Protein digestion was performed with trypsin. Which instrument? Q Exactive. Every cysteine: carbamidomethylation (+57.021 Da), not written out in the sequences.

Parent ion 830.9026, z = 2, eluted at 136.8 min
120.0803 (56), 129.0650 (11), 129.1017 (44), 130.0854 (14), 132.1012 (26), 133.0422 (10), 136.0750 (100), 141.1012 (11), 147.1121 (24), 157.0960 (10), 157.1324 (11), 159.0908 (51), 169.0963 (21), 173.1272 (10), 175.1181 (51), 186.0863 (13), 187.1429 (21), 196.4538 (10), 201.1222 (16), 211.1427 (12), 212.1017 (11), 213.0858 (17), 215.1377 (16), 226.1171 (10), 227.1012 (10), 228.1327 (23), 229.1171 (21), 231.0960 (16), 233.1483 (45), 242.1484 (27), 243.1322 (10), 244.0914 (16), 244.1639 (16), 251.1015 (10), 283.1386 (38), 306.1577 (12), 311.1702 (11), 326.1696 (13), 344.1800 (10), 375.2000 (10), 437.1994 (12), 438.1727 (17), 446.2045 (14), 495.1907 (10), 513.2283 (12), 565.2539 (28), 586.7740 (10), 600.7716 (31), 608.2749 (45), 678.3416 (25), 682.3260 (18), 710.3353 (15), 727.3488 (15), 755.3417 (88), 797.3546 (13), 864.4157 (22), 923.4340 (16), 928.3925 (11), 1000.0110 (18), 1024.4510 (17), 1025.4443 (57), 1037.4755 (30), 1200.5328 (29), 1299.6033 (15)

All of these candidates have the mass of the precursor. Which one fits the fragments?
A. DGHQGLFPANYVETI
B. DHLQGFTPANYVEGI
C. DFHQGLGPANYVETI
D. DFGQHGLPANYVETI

A
Matches (b and y ions) = 11 for A, 1 for B, 8 for C and 8 for D.

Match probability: 0.99
Explained peaks:
* 120.0803 = imm(F)
* 132.1012 = y1
* 136.0750 = imm(Y)
* 215.1377 = y2-18
* 233.1483 = y2
* 283.1386 = internal PAN
* 344.1800 = y3-18
* 438.1727 = b4
* 495.1907 = b5
* 600.7716 = b11^2
* 608.2749 = b6
* 727.3488 = a7
* 755.3417 = b7
* 923.4340 = b9
* 1037.4755 = b10
* 1200.5328 = b11
* 1299.6033 = b12